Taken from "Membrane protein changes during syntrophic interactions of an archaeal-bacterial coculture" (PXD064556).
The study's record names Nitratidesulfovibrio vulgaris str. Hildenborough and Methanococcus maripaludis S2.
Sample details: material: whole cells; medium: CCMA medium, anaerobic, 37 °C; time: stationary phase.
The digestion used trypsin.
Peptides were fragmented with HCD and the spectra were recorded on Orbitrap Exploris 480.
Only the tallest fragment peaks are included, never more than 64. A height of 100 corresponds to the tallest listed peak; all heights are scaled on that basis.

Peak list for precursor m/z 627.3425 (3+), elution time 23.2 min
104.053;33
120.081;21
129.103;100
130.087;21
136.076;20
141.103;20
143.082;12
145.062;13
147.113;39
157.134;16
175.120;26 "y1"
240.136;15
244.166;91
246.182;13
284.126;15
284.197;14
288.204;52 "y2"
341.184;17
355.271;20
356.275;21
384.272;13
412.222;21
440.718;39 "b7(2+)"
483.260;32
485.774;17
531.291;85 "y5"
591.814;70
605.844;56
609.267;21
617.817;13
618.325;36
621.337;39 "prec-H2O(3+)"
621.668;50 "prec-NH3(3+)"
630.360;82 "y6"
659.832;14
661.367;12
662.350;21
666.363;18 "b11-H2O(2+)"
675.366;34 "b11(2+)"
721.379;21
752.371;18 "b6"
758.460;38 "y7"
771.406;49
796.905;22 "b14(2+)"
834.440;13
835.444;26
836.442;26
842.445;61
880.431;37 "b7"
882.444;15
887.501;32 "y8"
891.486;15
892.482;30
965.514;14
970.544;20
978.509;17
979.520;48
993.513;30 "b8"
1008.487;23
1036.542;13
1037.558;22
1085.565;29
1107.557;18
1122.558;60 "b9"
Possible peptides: {"RLEAEH(+15.99)QIEKVGGELR": "70%"}
Precursor neutral mass: 1879.006 Da